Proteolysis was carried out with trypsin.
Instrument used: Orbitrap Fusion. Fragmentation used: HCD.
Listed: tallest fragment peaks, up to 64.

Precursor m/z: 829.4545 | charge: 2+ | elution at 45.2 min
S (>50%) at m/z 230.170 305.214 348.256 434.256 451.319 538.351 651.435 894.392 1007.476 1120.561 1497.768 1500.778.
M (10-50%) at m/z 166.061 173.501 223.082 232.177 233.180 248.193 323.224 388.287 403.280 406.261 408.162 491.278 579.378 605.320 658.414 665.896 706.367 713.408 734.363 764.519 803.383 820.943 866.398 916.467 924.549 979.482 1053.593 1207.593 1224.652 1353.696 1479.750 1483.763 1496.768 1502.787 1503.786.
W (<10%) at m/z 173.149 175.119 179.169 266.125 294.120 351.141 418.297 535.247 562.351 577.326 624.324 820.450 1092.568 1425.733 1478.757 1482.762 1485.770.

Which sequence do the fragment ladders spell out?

Precursor at m/z 829.4545 and 2+, hence neutral mass 1656.894 Da.

The y-ion series, read from the C-terminus, with a start of 19.018 (water plus a proton):
y1 451.319: +432.301 = K(+304.21)
y2 538.351: +87.032 = S
y3 651.435: +113.084 = L/I
y4 764.519: +113.084 = L/I
y5 924.549: +160.030 = C(+57.02)
y6 1053.593: +129.044 = E
y8 1224.652: +171.059 = possibly G + N
Remainder from the last y ion to MH+: 433.25 = E with the terminal +304.21

b series, N-terminal residue first, counted from a proton (1.007):
b1 434.256: +433.249 = E with the terminal +304.21
b2 491.278: +57.022 = G
b3 605.320: +114.042 = N
b4 734.363: +129.043 = E
b5 894.392: +160.029 = C(+57.02)
b6 1007.476: +113.084 = L/I
b7 1120.561: +113.085 = L/I
b8 1207.593: +87.032 = S
Whole peptide (MH+, less water) minus the last b ion: 432.30 = K(+304.21)

We match the spectrum to [TMTpro]-EGNEC[Carbamidomethyl]LLSK[TMTpro], calculated mass 1656.900 Da. Note that the steps do not separate L from I.

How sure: almost certain
Fragment annotation: intact tag (305.214), a1+ (406.261), b1+ (434.256), y1+ (451.319), b2+ (491.278), y2+ (538.351), a3+ (577.326), b3+ (605.320), y3+ (651.435), a4+ (706.367), b4+ (734.363), y4+ (764.519), precursor-H2O++ (820.450), precursor-NH3++ (820.943), a5+ (866.398), b5+ (894.392), y5+ (924.549), a6+ (979.482), b6+ (1007.476), y6+ (1053.593), a7+ (1092.568), b7+ (1120.561), b8+ (1207.593), y8+ (1224.652)